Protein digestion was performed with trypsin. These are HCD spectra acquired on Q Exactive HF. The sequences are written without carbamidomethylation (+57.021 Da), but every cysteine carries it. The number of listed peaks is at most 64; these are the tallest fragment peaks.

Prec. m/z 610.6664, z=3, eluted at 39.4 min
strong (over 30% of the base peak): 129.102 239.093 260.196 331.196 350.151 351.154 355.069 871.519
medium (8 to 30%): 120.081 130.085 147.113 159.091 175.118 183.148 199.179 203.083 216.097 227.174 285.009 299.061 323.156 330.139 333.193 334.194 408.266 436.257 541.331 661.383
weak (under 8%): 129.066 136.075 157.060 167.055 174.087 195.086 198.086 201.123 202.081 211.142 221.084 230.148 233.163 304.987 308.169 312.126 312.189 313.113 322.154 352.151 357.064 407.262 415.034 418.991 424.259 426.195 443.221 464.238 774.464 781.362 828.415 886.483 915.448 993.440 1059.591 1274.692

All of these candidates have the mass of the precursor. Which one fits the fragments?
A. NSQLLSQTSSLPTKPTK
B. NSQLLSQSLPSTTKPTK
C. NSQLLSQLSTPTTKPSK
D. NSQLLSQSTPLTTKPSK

Answer: D

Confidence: 99%
Peak assignments:
y1	147.113
y3	331.196
y4^2+	230.148
y6	661.383
y7	774.464
y8	871.519
y10	1059.591
y12	1274.692
b2	202.081
b3	330.139
b4	443.221
y1-H2O	129.102
y1-NH3	130.085
b3-H2O	312.126
b3-NH3	313.113
b4-NH3	426.195
a2	174.087
int. TPL	312.189
int. PLTTK	541.331